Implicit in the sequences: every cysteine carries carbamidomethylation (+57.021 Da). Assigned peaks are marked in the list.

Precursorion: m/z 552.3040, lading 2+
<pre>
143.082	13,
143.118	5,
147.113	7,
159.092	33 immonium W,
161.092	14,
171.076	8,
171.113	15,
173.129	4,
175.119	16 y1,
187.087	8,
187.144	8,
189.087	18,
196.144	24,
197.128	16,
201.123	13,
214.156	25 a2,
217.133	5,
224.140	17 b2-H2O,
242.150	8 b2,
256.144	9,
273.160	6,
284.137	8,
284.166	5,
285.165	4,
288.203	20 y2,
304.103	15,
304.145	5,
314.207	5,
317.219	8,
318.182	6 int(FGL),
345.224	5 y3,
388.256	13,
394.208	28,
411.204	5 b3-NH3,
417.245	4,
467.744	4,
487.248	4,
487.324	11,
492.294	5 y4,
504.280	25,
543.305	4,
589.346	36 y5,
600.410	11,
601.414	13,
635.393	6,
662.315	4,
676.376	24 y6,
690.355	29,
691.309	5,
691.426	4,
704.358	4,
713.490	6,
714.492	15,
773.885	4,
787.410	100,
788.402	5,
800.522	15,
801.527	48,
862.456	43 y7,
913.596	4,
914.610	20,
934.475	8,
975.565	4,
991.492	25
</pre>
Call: QLWSPFGLR
Confidence: 0.99
Mods: none; Chemical formula: C53H78N14O12; Error: +1.0 ppm; Backbone bonds with an ion: 7 of 8; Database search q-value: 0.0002; Protein match: Mannosyl-oligosaccharide glucosidase (MOGS, A0A3Q1M9D9); Organism: Bos taurus; Observed mass: 1102.593 Da; Order taken from the database: Q1-L2

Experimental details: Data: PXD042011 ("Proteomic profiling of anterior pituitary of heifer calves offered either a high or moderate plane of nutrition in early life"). The sample was prepared from Bos taurus. Sample details: material: anterior pituitary; time: 21 weeks of age. Protease used: trypsin. The peptide ions were fragmented by HCD; the mass spectrometer was Q Exactive HF.